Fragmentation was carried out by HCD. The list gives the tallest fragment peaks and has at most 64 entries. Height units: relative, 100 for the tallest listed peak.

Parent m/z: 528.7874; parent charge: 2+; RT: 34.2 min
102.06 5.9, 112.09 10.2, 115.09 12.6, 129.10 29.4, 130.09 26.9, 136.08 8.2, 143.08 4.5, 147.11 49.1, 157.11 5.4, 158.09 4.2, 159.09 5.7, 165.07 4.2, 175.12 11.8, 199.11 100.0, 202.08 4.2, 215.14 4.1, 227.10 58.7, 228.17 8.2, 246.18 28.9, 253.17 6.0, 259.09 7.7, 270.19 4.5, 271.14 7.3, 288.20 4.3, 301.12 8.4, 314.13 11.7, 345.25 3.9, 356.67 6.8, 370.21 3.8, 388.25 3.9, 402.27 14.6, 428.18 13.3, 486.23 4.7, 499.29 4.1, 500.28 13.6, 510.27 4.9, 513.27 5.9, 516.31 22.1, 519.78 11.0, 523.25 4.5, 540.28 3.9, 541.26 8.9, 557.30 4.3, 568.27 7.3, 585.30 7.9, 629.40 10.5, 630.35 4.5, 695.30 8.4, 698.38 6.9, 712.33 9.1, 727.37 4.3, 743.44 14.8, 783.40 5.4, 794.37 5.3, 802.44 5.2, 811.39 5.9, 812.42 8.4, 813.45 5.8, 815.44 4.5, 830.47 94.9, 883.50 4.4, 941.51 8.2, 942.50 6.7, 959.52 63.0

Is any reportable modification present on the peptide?
None.

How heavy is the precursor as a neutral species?
Evaluating 2 × (m/z − 1.00728) gives 1055.560 Da.

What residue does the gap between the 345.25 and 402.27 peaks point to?
Subtraction gives 57.02, which matches the residue mass of glycine (G) (57.02).

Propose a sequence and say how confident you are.
PESNINGVVK (99%)

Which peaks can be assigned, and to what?
immonium E at 102.06; y1-H2O at 129.10; y1-NH3 at 130.09; y1 at 147.11; a2 at 199.11; int SN at 202.08; b2 at 227.10; y2-H2O at 228.17; y2 at 246.18; int NGV at 271.14; b3 at 314.13; y3 at 345.25; int NGVV at 370.21; y4 at 402.27; b4 at 428.18; y5-NH3 at 499.29; a5 at 513.27; y5 at 516.31; precursor-H2O++ at 519.78; b5-H2O at 523.25; b5 at 541.26; y6 at 629.40; b7-NH3 at 695.30; b7 at 712.33; y7 at 743.44; a8 at 783.40; b8-NH3 at 794.37; b8 at 811.39; y8-NH3 at 813.45; y8 at 830.47; y9-H2O at 941.51; y9 at 959.52

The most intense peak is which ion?
Assignment for m/z 199.11: a2, i.e. the first 2 residues (PE), charge 1+, minus CO.